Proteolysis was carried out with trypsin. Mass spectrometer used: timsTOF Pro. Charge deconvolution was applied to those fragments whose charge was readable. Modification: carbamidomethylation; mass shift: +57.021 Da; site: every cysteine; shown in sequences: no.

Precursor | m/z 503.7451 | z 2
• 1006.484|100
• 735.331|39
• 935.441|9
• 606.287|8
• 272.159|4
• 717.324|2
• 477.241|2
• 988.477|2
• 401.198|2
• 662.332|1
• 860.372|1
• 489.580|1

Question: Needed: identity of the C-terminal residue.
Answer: The residue is lysine (K).

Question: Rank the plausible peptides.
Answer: {"AK[Lactyl]EEGSWK": "90%"}

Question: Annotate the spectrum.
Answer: 1006.484: prec; 735.331: y6; 935.441: y7; 606.287: y5; 272.159: b2; 717.324: y6-H2O; 477.241: y4; 401.198: b3; 860.372: b7

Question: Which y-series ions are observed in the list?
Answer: y4, y5, y6 and y7.

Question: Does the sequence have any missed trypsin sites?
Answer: It has none.

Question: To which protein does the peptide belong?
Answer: Sodium/potassium-transporting ATPase subunit beta-1 (Atp1b1, P14094), residues 6 to 13.